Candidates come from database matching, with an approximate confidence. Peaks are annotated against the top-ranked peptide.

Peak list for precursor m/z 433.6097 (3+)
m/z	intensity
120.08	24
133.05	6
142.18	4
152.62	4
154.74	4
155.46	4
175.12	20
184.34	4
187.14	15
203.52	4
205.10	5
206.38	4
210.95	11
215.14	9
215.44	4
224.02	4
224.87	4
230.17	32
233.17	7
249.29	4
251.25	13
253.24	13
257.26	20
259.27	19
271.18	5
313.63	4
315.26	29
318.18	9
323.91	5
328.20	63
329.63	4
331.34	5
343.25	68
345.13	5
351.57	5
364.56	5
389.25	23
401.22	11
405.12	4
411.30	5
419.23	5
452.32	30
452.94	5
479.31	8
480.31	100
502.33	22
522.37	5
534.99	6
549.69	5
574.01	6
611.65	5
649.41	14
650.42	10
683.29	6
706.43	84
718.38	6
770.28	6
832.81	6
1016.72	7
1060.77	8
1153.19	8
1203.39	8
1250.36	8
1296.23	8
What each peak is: 120.08 (immonium F), 175.12 (y1), 187.14 (IT-CO internal), 205.10 (GF internal), 215.14 (IT internal), 230.17 (tag ion), 271.18 (y2-NH3), 315.26 (a1), 318.18 (LGF internal), 343.25 (b1), 389.25 (y3), 419.23 (GFIT internal), 452.32 (a2), 480.31 (b2), 502.33 (y4), 649.41 (y5), 650.42 (b4), 706.43 (y6)
Top hit: [TMT6plex]-LHLGFITIR - 99%
Chemical formula: C59[13C]4H104N15[15N]O13
Calculated monoisotopic mass: 1297.8073 Da
Mass error: -0.0 ppm
Matched intensity: 58%
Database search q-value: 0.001
Measured neutral mass: 1297.807 Da

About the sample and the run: The analysed material came from Mytilus galloprovincialis. Protease for the digest: trypsin. Note that the instrument was LTQ Orbitrap Elite.